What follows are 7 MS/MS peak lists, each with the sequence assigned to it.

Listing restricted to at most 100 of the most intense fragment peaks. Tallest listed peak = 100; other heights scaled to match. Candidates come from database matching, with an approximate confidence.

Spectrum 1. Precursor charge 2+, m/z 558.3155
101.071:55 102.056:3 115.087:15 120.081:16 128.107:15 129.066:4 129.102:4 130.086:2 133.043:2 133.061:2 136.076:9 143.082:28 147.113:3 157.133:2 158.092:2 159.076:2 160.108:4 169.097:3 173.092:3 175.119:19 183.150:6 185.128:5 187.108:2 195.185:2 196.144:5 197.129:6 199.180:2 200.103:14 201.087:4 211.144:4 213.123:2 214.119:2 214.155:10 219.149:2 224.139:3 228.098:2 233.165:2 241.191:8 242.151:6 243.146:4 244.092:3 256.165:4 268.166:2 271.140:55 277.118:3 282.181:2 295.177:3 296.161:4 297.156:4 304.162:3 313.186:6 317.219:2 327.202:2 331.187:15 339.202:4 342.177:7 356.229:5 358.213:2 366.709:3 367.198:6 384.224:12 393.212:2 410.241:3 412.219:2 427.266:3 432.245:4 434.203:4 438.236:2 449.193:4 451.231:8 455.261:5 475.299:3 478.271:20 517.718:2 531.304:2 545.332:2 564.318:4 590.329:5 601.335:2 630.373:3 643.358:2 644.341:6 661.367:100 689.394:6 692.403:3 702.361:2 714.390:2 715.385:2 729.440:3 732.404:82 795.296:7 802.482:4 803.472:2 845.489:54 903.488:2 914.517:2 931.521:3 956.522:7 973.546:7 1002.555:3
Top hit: AAQIAPIFER
Assignment confidence: very high
PTMs: none | Calculated monoisotopic mass: 1114.6135 Da | Order not fixed by the main ion series: none
Labelled peaks: 101.071 imm. Q; 102.056 imm. E; 115.087 a2; 120.081 imm. F; 143.082 b2; 157.133 int(IA-CO); 158.092 y1-NH3; 169.097 int(AP); 175.119 y1; 183.150 int(PI-CO); 185.128 int(IA); 200.103 int(AQ); 211.144 int(PI); 214.155 int(QI-CO); 242.151 int(QI); 243.146 a3; 271.140 b3; 277.118 int(FE); 282.181 int(IAP); 304.162 y2; 313.186 int(AQI); 331.187 y5++; 356.229 a4; 358.213 int(PIF); 366.709 y6++; 367.198 b4-NH3; 384.224 b4; 410.241 int(QIAP); 427.266 a5; 434.203 y3-NH3; 438.236 b5-NH3; 451.231 y3; 455.261 b5; 478.271 y8-H2O++; 564.318 y4; 643.358 y5-H2O; 644.341 y5-NH3; 661.367 y5; 714.390 y6-H2O; 732.404 y6; 845.489 y7; 956.522 y8-NH3; 973.546 y8

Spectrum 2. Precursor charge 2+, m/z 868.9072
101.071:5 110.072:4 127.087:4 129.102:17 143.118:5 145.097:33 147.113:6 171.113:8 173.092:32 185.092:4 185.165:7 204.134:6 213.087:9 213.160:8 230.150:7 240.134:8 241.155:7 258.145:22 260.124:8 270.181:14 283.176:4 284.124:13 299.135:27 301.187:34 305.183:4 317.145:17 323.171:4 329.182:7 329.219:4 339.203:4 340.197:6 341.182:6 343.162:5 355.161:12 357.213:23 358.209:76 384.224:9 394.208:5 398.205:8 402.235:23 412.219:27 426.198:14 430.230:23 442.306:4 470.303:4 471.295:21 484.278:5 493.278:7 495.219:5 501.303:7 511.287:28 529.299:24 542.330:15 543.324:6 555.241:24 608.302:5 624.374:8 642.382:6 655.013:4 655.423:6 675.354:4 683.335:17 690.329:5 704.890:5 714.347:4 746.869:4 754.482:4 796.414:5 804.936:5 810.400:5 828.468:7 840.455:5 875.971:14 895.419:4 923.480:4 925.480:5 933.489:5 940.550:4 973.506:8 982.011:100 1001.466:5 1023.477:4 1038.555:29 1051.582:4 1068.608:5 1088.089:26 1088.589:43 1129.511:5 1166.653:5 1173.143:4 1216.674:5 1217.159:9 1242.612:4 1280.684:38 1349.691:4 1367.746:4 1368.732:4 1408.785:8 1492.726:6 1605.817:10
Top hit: LDEHLQTADFFDSAK
Assignment confidence: high
PTMs: none | Calculated monoisotopic mass: 1735.8053 Da | Order not fixed by the main ion series: L1-E3, T7-D9, F10-D12, S13-A14
Labelled peaks: 101.071 imm. Q; 110.072 imm. H; 129.102 y1-H2O; 147.113 y1; 305.183 y3; 495.219 b4; 608.302 b5; 690.329 y12++; 714.347 y6; 1001.466 y9; 1023.477 b9; 1129.511 y10; 1242.612 y11

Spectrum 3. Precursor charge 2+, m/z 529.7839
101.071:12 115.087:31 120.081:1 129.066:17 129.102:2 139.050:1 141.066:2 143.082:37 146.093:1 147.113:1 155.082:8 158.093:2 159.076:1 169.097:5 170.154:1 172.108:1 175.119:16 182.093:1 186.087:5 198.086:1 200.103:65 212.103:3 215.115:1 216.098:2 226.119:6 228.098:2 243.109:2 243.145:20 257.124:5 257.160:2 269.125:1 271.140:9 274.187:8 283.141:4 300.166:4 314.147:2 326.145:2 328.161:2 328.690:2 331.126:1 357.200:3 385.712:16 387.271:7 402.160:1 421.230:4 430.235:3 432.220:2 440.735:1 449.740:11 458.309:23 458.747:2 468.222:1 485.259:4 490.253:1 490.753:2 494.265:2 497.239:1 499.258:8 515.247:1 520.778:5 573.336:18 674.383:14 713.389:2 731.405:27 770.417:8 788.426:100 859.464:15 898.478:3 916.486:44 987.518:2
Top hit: AAGAGGTDALVR
Assignment confidence: very high
PTMs: none | Calculated monoisotopic mass: 1057.5516 Da | Order not fixed by the main ion series: none
Labelled peaks: 101.071 int(AG-CO); 115.087 a2; 129.066 int(AG); 141.066 int(GT-H2O); 143.082 b2; 158.093 y1-NH3; 159.076 int(GT); 172.108 a3; 175.119 y1; 182.093 b3-H2O; 186.087 int(GAG); 198.086 int(GGT-H2O); 200.103 b3; 216.098 int(GGT); 243.109 int(GAGG); 243.145 a4; 257.124 int(AGAG); 257.160 y2-NH3; 271.140 b4; 274.187 y2; 300.166 a5; 328.161 b5; 328.690 y6-H2O++; 331.126 int(GGTD); 357.200 y7-H2O++; 385.712 y8-H2O++; 387.271 y3; 421.230 y9-H2O++; 430.235 y9++; 449.740 y10-H2O++; 458.309 y4; 458.747 y10++; 468.222 b7-H2O; 485.259 y11-H2O++; 494.265 y11++; 520.778 parent-H2O++; 573.336 y5; 674.383 y6; 713.389 y7-H2O; 731.405 y7; 770.417 y8-H2O; 788.426 y8; 859.464 y9; 898.478 y10-H2O; 916.486 y10; 987.518 y11

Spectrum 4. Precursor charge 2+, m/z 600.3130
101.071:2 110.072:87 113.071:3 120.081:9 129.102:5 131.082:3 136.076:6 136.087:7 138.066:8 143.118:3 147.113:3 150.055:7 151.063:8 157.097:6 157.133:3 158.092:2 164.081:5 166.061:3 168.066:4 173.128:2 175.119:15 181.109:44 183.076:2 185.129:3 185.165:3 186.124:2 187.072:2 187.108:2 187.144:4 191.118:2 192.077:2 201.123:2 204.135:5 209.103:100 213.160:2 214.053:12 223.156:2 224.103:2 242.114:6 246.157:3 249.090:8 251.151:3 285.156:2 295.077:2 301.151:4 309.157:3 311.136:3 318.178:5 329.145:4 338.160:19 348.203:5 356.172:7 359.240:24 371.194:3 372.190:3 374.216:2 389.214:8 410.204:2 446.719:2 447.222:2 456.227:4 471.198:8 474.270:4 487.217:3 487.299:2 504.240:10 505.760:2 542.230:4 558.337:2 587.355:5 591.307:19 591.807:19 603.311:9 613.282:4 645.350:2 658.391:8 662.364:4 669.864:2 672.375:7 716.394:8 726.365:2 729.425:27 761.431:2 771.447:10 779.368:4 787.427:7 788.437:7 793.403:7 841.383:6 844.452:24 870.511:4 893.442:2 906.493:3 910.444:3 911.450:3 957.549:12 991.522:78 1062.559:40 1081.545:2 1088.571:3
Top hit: HAFDAALDIAR
Assignment confidence: very high
PTMs: none | Calculated monoisotopic mass: 1198.6095 Da | Order not fixed by the main ion series: none
Labelled peaks: 110.072 imm. H; 120.081 imm. F; 157.133 int(AL-CO); 158.092 y1-NH3; 175.119 y1; 181.109 a2; 185.129 int(AL); 187.072 int(DA); 209.103 b2; 246.157 y2; 338.160 b3-H2O; 356.172 b3; 359.240 y3; 371.194 int(DAAL); 471.198 b4; 474.270 y4; 542.230 b5; 587.355 y5; 591.307 parent-H2O++; 591.807 parent-NH3++; 613.282 b6; 658.391 y6; 726.365 b7; 729.425 y7; 841.383 b8; 844.452 y8; 991.522 y9; 1062.559 y10

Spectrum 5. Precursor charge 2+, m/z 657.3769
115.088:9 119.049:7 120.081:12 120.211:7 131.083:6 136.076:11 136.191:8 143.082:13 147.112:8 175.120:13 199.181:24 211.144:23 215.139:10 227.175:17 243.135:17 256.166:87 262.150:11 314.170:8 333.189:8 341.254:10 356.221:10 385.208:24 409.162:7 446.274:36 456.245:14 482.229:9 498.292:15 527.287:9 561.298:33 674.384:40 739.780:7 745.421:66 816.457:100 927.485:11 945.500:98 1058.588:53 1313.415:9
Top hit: AAILEAALDLASR
Assignment confidence: very high
PTMs: none | Calculated monoisotopic mass: 1312.7351 Da | Order not fixed by the main ion series: none
Labelled peaks: 115.088 a2; 143.082 b2; 175.120 y1; 199.181 int(IL-CO); 215.139 int(LE-CO); 227.175 int(IL); 243.135 int(LE); 256.166 b3; 262.150 y2; 314.170 int(LEA); 333.189 y3; 356.221 int(ILE); 385.208 int(LEAA); 446.274 y4; 498.292 b5; 561.298 y5; 674.384 y6; 745.421 y7; 816.457 y8; 927.485 y9-H2O; 945.500 y9; 1058.588 y10

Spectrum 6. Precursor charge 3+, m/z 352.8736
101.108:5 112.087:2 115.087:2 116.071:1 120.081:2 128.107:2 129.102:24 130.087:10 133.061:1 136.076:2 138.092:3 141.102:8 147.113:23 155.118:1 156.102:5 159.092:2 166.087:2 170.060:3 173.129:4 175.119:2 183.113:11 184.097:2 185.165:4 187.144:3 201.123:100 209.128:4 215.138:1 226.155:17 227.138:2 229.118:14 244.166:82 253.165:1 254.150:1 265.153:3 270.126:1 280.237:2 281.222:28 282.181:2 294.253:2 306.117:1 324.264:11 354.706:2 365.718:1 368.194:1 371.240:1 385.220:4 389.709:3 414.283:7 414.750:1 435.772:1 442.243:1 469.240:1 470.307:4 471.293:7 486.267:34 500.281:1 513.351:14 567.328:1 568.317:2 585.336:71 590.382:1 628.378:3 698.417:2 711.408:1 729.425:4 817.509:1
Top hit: DLVTLRDPK
Assignment confidence: very high
PTMs: none | Calculated monoisotopic mass: 1055.5975 Da | Order not fixed by the main ion series: L5-R6
Labelled peaks: 101.108 imm. K; 112.087 imm. R-NH3; 129.102 y1-H2O; 130.087 y1-NH3; 147.113 y1; 187.144 int(TL-CO); 201.123 a2; 215.138 int(TL); 226.155 y2-H2O; 227.138 y2-NH3; 229.118 b2; 244.166 y2; 371.240 int(TLR); 385.220 int(LRD); 414.750 y7++; 470.307 int(VTLR); 471.293 y8++; 486.267 int(TLRD); 628.378 y5; 698.417 b6; 711.408 y6-H2O; 729.425 y6

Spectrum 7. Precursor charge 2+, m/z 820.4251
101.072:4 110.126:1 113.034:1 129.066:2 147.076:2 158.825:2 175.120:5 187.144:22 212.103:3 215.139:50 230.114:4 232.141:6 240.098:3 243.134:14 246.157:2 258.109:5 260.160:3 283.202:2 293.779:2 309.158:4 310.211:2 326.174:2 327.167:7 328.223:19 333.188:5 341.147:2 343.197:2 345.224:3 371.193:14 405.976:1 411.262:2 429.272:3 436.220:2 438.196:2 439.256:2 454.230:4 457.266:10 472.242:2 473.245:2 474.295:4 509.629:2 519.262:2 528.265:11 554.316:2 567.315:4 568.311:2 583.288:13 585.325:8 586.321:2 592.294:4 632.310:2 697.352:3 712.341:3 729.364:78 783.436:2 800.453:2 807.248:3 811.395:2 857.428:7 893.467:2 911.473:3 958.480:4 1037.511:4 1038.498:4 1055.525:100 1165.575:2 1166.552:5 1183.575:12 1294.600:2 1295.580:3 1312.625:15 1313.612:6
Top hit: TLIEQPTQPGNQSAR
Assignment confidence: very high
PTMs: none | Calculated monoisotopic mass: 1638.8325 Da | Order not fixed by the main ion series: T1-L2, P6-T7, G10-Q12
Labelled peaks: 101.072 imm. Q; 175.120 y1; 187.144 a2; 212.103 int(TQ-H2O); 215.139 b2; 230.114 int(TQ); 240.098 int(EQ-H2O); 243.134 int(IE); 246.157 y2; 258.109 int(EQ); 309.158 int(QPT-H2O); 310.211 b3-H2O; 327.167 int(QPT); 328.223 b3; 333.188 y3; 371.193 int(IEQ); 429.272 a4; 439.256 b4-H2O; 457.266 b4; 519.262 y10-H2O++; 528.265 y10++; 567.315 b5-H2O; 583.288 y11-H2O++; 585.325 b5; 592.294 y11++; 632.310 y6; 712.341 y7-NH3; 729.364 y7; 857.428 y8; 893.467 b8-H2O; 1037.511 y10-H2O; 1038.498 y10-NH3; 1055.525 y10; 1165.575 y11-H2O; 1166.552 y11-NH3; 1183.575 y11; 1312.625 y12

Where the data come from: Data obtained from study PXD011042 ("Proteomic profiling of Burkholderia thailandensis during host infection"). Organisms in this study: Homo sapiens and Burkholderia thailandensis. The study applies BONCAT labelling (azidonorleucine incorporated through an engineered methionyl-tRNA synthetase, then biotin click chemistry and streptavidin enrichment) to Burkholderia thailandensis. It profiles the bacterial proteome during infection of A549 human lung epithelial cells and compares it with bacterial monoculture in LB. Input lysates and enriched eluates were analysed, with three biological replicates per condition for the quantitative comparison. Digestion: trypsin. What were the spectra measured on? Q Exactive.